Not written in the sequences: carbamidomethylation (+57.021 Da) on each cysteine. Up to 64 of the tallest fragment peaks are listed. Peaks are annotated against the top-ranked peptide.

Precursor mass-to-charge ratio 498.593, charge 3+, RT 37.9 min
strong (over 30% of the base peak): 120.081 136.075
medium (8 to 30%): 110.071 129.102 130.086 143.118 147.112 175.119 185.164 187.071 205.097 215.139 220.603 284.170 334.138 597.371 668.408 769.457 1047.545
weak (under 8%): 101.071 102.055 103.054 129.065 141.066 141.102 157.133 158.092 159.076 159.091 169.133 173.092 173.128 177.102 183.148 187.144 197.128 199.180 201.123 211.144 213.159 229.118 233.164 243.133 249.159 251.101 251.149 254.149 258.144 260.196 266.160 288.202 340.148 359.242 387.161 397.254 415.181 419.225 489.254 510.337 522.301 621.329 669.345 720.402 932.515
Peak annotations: 147.11: y(1), 284.17: y(2), 397.25: y(3), 510.34: y(4), 597.37: y(5), 668.41: y(6), 769.46: y(7), 932.52: y(8), 1047.55: y(9), 205.10: b(2), 334.14: b(3), 129.10: y(1)-H2O, 130.09: y(1)-NH3, 266.16: y(2)-H2O, 177.10: a(2), 141.07: int. AS-H2O, 159.08: int. AS, 173.09: int. TA, 173.13: int. SL-CO, 187.07: int. GE, 201.12: int. SL, 215.14: int. EI-CO, 229.12: int. ID, 243.13: int. EI, 251.15: int. LH, 415.18: int. GEID, 102.06: E immonium, 110.07: H immonium, 120.08: F immonium, 136.08: Y immonium
What it could be:
1. FGEIDYTASLLHK (confidence 0.99)
Formula: C69H104N16O21 | Theoretical neutral mass: 1492.7562 Da | Intensity explained: 66%

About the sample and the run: Experimental condition: organism: Homo sapiens; material: ancient dental calculus; protein fraction: insoluble (GuHCl). Protease: trypsin.